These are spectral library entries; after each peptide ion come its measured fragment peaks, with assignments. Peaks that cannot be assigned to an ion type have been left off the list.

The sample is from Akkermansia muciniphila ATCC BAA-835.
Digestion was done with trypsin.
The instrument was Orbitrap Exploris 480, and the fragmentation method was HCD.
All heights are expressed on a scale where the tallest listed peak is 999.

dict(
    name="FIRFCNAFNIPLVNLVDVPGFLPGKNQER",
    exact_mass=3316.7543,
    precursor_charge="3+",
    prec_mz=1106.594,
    peak_mz=np.array([120.081,183.149,200.139,211.144,228.134,302.150,310.212,314.172,327.203,414.719,424.256,442.230,537.340,557.268,613.811,621.833,662.340,671.367,718.880,768.410,825.436,828.432,852.422,881.977,941.518,999.486,1046.579,1100.919,1113.530,1145.603,1198.619,1226.614,1242.659,1341.725,1436.753,1456.756,1535.826,1555.811]),
    height=np.array([62,46,199,87,275,71,73,73,51,68,172,58,100,104,105,456,59,109,45,67,85,393,50,173,85,55,53,37,149,77,138,608,999,86,59,173,70,82]),
    ann=["Imm-F","internal IP-CO","internal NI-CO","internal IP","internal NI","internal PGF","internal PLV","internal VDV","internal LVN","y7 2+","internal PLVN","internal NLVD","internal PLVNL","b9 2+","b10 2+","y11 2+","b11 2+","y12 2+","b12 2+","b13 2+","b14 2+","y7","b7","b15 2+","y8","b8","y19 2+","precursor-NH3 3+","b9","y10","a10","b10","y11","y12","b12","y13","b13","y14"]
)
Assignment confidence: 99%

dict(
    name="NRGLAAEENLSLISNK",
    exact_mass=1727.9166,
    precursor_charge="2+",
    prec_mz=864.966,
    peak_mz=np.array([129.102,130.086,147.113,201.123,244.129,254.125,261.156,271.151,330.177,331.161,348.188,441.258,461.272,478.232,512.294,534.774,569.286,574.357,578.292,583.334,625.829,634.830,661.388,712.375,841.415,855.964,856.457,888.520,955.457,1017.557,1040.555,1068.542,1137.565,1155.574,1240.668,1268.658,1353.747,1381.745,1468.782,1582.825]),
    height=np.array([504,87,197,67,123,68,340,90,54,140,999,91,390,173,105,201,389,148,199,108,173,55,206,185,206,243,778,64,220,60,133,250,207,331,192,579,211,583,166,65]),
    ann=["y1-H2O","y1-NH3","y1","internal LS","y2-NH3","b2-NH3","y2","b2","y3-H2O","y3-NH3","y3","b4","y4","b9 2+","b5","b10 2+","b11-H2O 2+","y5","b11 2+","b6","b12-H2O 2+","b12 2+","y6","b7","b8","precursor-H2O 2+","precursor-NH3 2+","y8","b9","y9","a10","b10","b11-H2O","b11","a12","b12","a13","b13","b14","b15"]
)
Assignment confidence: 99%

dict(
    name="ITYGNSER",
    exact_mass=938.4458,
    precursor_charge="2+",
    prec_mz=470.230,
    peak_mz=np.array([136.075,175.119,187.144,197.128,215.139,237.123,265.118,363.165,505.232,545.229,562.258,708.296,725.320,808.358,809.348,826.369]),
    height=np.array([209,85,320,51,163,75,30,35,72,28,464,46,999,44,21,574]),
    ann=["Imm-Y","y1","a2","b2-H2O","b2","internal TY-CO","internal TY","y6 2+","y4","y5-NH3","y5","y6-NH3","y6","y7-H2O","y7-NH3","y7"]
)
Assignment confidence: 99%